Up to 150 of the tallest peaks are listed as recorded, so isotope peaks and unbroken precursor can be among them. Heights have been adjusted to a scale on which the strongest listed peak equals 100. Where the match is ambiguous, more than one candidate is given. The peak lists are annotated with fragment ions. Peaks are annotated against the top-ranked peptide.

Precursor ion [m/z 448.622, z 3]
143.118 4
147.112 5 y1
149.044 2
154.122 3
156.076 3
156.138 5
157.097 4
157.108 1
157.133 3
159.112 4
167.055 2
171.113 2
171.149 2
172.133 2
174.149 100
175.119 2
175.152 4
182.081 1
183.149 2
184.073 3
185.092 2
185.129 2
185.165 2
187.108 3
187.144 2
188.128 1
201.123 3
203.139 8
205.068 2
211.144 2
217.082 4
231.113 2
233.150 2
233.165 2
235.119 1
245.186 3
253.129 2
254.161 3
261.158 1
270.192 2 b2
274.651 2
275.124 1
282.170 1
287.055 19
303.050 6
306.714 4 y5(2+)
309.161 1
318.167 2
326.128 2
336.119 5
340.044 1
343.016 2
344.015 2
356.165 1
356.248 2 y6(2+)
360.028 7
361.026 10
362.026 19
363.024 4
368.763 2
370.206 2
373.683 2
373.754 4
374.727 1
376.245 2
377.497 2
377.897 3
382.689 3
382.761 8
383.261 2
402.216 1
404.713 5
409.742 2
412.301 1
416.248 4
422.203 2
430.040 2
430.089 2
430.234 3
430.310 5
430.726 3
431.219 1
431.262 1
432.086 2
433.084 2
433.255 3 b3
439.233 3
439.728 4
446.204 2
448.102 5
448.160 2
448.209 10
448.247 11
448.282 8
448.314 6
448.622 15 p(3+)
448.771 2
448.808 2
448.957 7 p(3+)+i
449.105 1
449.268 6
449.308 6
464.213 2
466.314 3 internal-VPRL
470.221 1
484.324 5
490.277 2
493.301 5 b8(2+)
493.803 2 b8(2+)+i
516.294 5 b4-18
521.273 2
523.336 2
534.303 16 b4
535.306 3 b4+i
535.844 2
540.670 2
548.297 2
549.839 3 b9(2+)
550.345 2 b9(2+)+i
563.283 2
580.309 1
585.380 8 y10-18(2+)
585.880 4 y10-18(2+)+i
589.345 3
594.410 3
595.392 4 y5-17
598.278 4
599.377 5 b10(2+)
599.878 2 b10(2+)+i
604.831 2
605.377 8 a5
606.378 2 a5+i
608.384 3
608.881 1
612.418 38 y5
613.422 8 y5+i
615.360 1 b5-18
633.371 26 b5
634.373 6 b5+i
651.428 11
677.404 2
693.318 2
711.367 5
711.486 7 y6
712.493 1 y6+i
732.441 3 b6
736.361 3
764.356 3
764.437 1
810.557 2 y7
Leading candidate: RLYTVVPRLVK [99%]
Mods: none | Monoisotopic mass: 1342.8449 Da | Cleavages seen: 8 of 10 | Neutral mass: 1342.844 Da | Order not shown by the fragments: R1-L2, P7-R8

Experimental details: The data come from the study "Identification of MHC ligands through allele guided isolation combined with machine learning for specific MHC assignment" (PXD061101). The sample under study is from Homo sapiens. W6/32 immunoprecipitation of MHC class I from CHAPS lysates, TFA elution, split onto C18 Sep-Pak with 5/20/35/50% ACN or sequential elution, C18 desalting; nanoLC (EASY-nLC 1200, C18-AQ, 44 min) on Orbitrap Exploris 480 / Q Exactive, DDA. Conditions of this sample: strain: LP-1; material: cell line MHC class I immunopeptides; extract: 50% acetonitrile C18 elution. Protease treatment was omitted before the peptides were measured. How were the ions fragmented? By HCD.